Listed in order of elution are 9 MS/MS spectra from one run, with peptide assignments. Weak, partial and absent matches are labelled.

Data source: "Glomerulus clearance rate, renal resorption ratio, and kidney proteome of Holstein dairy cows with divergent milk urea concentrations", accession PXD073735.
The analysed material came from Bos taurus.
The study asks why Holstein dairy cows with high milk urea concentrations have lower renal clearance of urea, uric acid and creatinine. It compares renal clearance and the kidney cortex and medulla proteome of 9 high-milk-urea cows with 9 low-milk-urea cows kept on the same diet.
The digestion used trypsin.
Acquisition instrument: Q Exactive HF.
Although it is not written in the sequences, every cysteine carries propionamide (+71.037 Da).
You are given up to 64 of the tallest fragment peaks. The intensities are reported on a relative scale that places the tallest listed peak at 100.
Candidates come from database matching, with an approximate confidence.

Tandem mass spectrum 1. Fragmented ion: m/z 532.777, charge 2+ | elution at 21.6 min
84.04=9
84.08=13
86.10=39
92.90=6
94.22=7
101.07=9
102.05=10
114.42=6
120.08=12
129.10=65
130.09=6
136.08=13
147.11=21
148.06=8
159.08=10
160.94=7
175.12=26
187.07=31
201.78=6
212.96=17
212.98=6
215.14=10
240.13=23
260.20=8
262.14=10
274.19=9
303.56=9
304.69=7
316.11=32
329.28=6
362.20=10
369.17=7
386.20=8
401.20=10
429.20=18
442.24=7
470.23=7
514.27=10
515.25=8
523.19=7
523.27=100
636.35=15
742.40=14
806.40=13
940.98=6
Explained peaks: 523.27 y5, 86.10 immonium L/I, 316.11 b3, 187.07 b2, 175.12 y1, 429.20 b4, 636.35 y6, 401.20 a4, 102.05 immonium E, 159.08 a2, 262.14 y5++, 84.04 immonium E-H2O
Top hit: GEEIIPGGHR (99%)

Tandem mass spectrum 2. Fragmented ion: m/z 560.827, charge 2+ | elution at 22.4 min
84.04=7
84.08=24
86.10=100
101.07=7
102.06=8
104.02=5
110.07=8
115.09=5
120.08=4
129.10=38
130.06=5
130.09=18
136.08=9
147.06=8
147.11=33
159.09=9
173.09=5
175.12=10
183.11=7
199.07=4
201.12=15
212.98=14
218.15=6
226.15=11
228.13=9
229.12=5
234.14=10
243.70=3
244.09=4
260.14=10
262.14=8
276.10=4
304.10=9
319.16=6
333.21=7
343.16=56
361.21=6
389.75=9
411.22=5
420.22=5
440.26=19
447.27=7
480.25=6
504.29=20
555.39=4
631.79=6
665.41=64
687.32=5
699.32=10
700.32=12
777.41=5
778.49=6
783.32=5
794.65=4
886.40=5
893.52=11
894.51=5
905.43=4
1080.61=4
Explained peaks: 86.10 immonium L/I, 665.41 y6, 343.16 b3, 84.08 immonium K-NH3, 504.29 y9++, 440.26 y4, 201.12 int. DL-CO, 893.52 y8, 226.15 int. PK, 175.12 y1, 389.75 y7++, 228.13 b2, 333.21 y6++, 447.27 y8++, 778.49 y7, 229.12 int. DL
Top hit: INDLPKPAPR (99%)

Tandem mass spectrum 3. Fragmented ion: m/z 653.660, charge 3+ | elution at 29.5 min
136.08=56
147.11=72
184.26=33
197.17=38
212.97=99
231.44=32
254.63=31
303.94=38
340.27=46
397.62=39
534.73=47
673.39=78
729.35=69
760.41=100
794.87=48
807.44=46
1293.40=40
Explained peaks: 760.41 y7, 673.39 y6, 147.11 y1, 729.35 b6, 794.87 y14++, 534.73 b9-H2O++
Top hit: [Acetyl]-SLKNEDQNDLSPKDSVK (90%)

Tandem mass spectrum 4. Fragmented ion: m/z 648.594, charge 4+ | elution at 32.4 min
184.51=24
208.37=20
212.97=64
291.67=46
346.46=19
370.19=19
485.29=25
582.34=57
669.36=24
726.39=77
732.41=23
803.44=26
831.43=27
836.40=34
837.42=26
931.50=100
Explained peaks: 931.50 b10, 726.39 y8, 582.34 y6, 291.67 y6++, 803.44 b9, 485.29 y5, 669.36 y7, 732.41 b8
Top hit: AAPRPAPAAQPPAM[Oxidation]APPSAVGSPAAAPR (90%)

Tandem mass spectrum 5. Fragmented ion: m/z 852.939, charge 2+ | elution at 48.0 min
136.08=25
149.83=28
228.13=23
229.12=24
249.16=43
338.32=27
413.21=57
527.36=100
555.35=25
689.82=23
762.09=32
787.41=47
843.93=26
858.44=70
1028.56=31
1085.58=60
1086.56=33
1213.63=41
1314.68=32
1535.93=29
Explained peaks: 858.44 y8, 1085.58 y11, 413.21 y3, 787.41 y7, 249.16 a2, 1213.63 y13, 1314.68 y14, 1028.56 y10, 843.93 precursor-H2O++, 136.08 immonium Y, 228.13 int. LN
Top hit: YLNTGAGGLAGAFVHEK (90%)

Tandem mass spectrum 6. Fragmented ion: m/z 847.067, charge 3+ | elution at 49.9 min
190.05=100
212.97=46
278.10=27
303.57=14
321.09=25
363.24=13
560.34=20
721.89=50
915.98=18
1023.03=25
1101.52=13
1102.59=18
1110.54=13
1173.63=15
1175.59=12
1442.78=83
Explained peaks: 190.05 b1, 1442.78 y14, 721.89 y14++, 321.09 b2, 1023.03 y21++, 560.34 y5, 1173.63 y11
Top hit: [Acetyl]-M[Oxidation]MCGGTSATQPATAETQAIADKVK (65%); alternatively [Acetyl]-MM[Oxidation]CGGTSATQPATAETQAIADKVK (25%)

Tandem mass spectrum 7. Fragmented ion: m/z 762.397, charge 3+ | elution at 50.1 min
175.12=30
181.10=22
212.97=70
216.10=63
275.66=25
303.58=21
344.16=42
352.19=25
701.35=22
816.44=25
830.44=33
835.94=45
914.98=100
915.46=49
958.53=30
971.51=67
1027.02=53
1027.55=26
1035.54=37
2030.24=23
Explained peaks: 914.98 y16++, 971.51 y17++, 216.10 b2, 1027.02 y18-NH3++, 835.94 y14++, 344.16 b3, 1035.54 y18++, 830.44 y7, 958.53 y8, 175.12 y1
Top hit: SQQLSALQEENVKLNEELGR (90%)

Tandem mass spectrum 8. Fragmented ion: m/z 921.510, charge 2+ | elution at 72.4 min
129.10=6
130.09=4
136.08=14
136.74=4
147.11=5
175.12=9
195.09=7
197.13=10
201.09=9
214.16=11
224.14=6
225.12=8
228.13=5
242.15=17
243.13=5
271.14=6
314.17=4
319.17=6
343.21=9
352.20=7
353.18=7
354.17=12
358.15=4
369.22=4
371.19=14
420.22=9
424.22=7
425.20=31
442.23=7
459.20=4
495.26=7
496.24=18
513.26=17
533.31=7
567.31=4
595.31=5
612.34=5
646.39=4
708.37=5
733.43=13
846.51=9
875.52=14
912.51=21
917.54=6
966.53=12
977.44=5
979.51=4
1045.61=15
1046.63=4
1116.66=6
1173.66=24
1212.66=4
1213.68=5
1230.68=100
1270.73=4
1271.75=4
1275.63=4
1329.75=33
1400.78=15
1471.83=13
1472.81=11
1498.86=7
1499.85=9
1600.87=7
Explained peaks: 1230.68 y13, 1329.75 y14, 425.20 b4-NH3, 1173.66 y12, 912.51 precursor-H2O++, 496.24 b5-NH3, 513.26 b5, 242.15 b2, 1400.78 y15, 1045.61 y10, 371.19 b3, 1471.83 y16, 733.43 y7, 354.17 b3-NH3, 214.16 a2, 420.22 y4, 175.12 y1, 201.09 int. EA, 846.51 y8, 225.12 b2-NH3, 353.18 b3-H2O, 533.31 y5, 442.23 b4, 495.26 b5-H2O, 1600.87 y17, 424.22 b4-H2O, 917.54 y9, 1116.66 y11, 224.14 b2-H2O, 319.17 y3, 271.14 int. AQA, 595.31 b6-NH3, 612.34 b6, 228.13 int. AVG, 243.13 int. LE, 708.37 b8-H2O, 646.39 y6, 314.17 int. LEA, 1212.66 y13-H2O
Top hit: QLEAAVGGAQALSLLTGSR (99%)

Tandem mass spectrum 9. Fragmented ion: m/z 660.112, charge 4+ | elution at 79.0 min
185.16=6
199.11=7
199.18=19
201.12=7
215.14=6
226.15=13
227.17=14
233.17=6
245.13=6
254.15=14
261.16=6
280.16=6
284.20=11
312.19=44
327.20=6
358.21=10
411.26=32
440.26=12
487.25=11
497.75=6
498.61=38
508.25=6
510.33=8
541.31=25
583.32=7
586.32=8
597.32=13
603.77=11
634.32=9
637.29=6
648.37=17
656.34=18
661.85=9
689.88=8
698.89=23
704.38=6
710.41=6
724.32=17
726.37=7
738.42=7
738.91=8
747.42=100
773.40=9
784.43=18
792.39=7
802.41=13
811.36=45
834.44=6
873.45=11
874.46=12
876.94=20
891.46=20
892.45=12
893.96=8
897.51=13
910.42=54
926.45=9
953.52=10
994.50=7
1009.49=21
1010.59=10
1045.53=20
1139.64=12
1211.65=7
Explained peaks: 747.42 y14++, 498.61 y14+++, 541.31 y5, 698.89 y13++, 891.46 b8, 1045.53 b10, 199.18 int. LL-CO, 784.43 y7, 656.34 y6, 648.37 y12++, 227.17 int. LL, 254.15 int. PGV, 802.41 b7-H2O, 597.32 int. PTGVEL, 897.51 y8, 440.26 y4, 1139.64 y10, 487.25 int. PFLE, 873.45 b8-H2O, 1010.59 y9, 358.21 int. PFL, 634.32 int. PFLEF, 738.91 y14-NH3++, 586.32 b5, 689.88 y13-H2O++, 738.42 y14-H2O++, 199.11 int. PT, 261.16 int. FL, 233.17 int. FL-CO, 245.13 int. PF
Top hit: VPFLEFSAPGVPTGVELLKDTPAPR (99%)